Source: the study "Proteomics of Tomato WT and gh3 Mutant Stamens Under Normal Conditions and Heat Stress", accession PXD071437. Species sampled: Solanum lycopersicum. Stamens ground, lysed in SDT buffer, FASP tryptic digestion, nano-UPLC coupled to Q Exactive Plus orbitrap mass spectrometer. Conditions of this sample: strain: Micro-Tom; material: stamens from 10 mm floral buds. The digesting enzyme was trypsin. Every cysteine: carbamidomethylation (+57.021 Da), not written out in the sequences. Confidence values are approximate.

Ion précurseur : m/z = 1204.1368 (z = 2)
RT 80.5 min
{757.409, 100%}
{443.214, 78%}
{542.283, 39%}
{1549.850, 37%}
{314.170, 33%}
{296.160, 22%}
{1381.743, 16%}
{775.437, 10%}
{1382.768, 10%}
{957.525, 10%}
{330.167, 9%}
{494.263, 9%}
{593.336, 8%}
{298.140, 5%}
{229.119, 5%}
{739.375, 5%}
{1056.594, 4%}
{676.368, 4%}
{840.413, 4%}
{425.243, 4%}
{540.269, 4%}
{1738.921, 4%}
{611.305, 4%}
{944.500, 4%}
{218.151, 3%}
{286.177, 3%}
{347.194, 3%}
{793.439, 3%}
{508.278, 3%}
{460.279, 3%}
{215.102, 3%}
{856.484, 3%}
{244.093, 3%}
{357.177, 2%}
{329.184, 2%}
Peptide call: [Acetyl]-ATVEVQSTPAPEVVTVPAEIEAK (prob. 0.99)
Modifications: acetylation on the N-terminus; Elemental formula: C106H175N25O38; Precursor mass error: +2.5 ppm; Backbone bonds with an ion: 12 of 22; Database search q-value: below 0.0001; Source protein: Uncharacterized protein (LOC101250018, A0A3Q7HGQ3); Taxon: Solanum lycopersicum; Measured neutral mass: 2406.259 Da
Ion assignments:
{757.409, 100%} y_7
{443.214, 78%} b_4
{542.283, 39%} b_5
{1549.850, 37%} y_15
{314.170, 33%} b_3
{296.160, 22%} b_3-H2O
{1381.743, 16%} ?
{775.437, 10%} y_15(2+)
{1382.768, 10%} ?
{957.525, 10%} y_9
{330.167, 9%} y_3-NH3
{494.263, 9%} internal PAPEV
{593.336, 8%} ?
{298.140, 5%} internal APE
{229.119, 5%} internal VE
{739.375, 5%} ?
{1056.594, 4%} y_10
{676.368, 4%} ?
{840.413, 4%} b_8-H2O
{425.243, 4%} internal PEVV
{540.269, 4%} internal PAEIE
{1738.921, 4%} ?
{611.305, 4%} internal PAEIEA
{944.500, 4%} ?
{218.151, 3%} y_2
{286.177, 3%} a_3
{347.194, 3%} y_3
{793.439, 3%} ?
{508.278, 3%} ?
{460.279, 3%} y_4
{215.102, 3%} b_2
{856.484, 3%} y_8
{244.093, 3%} ?
{357.177, 2%} internal EVQ
{329.184, 2%} y_3-H2O